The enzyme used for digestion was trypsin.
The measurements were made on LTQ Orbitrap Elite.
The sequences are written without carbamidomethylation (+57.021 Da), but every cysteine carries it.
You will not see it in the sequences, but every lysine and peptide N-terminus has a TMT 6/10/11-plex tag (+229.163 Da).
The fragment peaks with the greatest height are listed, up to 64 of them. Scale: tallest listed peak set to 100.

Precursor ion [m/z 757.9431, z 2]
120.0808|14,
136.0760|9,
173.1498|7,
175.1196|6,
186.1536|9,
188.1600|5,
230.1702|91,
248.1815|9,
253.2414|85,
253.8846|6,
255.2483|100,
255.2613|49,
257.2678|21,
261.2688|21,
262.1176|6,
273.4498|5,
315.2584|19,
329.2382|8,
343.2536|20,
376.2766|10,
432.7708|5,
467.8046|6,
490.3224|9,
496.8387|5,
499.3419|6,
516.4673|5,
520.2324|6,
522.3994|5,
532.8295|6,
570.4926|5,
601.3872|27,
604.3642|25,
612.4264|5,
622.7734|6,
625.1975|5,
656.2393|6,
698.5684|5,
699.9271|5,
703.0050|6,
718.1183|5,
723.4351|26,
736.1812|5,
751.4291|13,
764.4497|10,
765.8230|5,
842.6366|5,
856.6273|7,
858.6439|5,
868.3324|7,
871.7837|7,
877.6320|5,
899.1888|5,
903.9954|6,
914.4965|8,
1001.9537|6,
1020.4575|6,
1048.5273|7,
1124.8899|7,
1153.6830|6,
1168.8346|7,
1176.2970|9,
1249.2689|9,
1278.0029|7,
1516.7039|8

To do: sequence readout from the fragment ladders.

From precursor m/z 757.9431 and charge 2+, the neutral mass comes to 1513.872 Da.

y series from the C-terminal end, starting value H2O + H+ (19.018):
y1 376.2766: +357.2588 = K(+229.16)
y3 601.3872: +225.1106 = a gap consistent with P + Q
y4 764.4497: +163.0625 = Y
Gap from the last y ion to MH+: 750.43 = residues not identified by this step

Starting from a proton (1.007), the b series reads from the N-terminus:
b1 343.2536: +342.2463 = L/I with the terminal +229.16
b2 490.3224: +147.0688 = F
b3 604.3642: +114.0418 = N
b4 751.4291: +147.0649 = F
b5 914.4965: +163.0674 = Y
Delta (MH+ - H2O - last b): 582.37 = residues not identified by this step

Combined: LFNFY(225.1106 Da)K. These steps give only the mass of each gap. L stands for leucine or isoleucine, which have the same mass.

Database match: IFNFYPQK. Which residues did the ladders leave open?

Gap 225.1106 -> PQ (225.111)
The peptide's calculated mass is 1513.870 Da.

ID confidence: 99%
Peak assignments: 120.0808 (Imm-F); 136.0760 (Imm-Y); 230.1702 (tag ion); 315.2584 (a_1+); 343.2536 (b_1+); 376.2766 (y_1+); 490.3224 (b_2+); 601.3872 (y_3+); 604.3642 (b_3+); 723.4351 (a_4+); 751.4291 (b_4+); 764.4497 (y_4+); 914.4965 (b_5+)